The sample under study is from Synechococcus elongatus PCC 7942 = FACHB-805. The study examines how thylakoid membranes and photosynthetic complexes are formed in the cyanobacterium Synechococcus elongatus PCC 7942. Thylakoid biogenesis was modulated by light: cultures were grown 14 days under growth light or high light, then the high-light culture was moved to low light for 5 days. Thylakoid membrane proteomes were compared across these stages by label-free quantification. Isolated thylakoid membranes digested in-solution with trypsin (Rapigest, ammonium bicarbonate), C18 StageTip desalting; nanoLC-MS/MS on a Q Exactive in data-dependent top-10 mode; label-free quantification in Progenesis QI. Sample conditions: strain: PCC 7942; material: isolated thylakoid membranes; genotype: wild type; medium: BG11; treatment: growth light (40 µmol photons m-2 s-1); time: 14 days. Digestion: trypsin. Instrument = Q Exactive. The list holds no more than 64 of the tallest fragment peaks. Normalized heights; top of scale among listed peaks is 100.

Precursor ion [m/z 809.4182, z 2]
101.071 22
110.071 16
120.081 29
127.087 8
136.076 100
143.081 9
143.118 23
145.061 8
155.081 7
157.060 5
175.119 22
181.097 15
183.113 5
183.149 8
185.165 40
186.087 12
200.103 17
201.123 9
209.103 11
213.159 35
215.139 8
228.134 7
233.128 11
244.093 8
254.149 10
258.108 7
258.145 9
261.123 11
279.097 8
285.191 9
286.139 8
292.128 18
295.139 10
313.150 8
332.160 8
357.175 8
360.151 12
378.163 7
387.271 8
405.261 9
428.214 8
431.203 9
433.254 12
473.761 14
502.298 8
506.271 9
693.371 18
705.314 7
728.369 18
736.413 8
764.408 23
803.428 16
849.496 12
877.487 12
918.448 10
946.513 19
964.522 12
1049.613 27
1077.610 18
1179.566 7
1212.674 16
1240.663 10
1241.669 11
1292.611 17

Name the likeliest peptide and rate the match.
RYLPYALSLYQGSS 0.99

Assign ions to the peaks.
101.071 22 immonium Q
110.071 16 none
120.081 29 none
127.087 8 none
136.076 100 immonium Y
143.081 9 none
143.118 23 none
145.061 8 none
155.081 7 none
157.060 5 none
175.119 22 none
181.097 15 none
183.113 5 none
183.149 8 none
185.165 40 none
186.087 12 none
200.103 17 none
201.123 9 none
209.103 11 none
213.159 35 none
215.139 8 none
228.134 7 none
233.128 11 none
244.093 8 none
254.149 10 none
258.108 7 none
258.145 9 none
261.123 11 none
279.097 8 none
285.191 9 none
286.139 8 none
292.128 18 none
295.139 10 none
313.150 8 none
332.160 8 int. PYA
357.175 8 none
360.151 12 y4-H2O
378.163 7 y4
387.271 8 none
405.261 9 a3
428.214 8 none
431.203 9 none
433.254 12 b3
473.761 14 b8-H2O(2+)
502.298 8 none
506.271 9 none
693.371 18 b5
705.314 7 none
728.369 18 none
736.413 8 a6
764.408 23 b6
803.428 16 none
849.496 12 a7
877.487 12 b7
918.448 10 none
946.513 19 b8-H2O
964.522 12 b8
1049.613 27 a9
1077.610 18 b9
1179.566 7 none
1212.674 16 a10
1240.663 10 b10
1241.669 11 b10 isotope
1292.611 17 none

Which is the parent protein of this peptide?
Uncharacterized protein (Synpcc7942_0862, Q31PX7), residues 28 to 41.

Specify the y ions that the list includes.
y4.

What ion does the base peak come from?
Assignment for m/z 136.076: immonium Y, i.e. the immonium ion of tyrosine.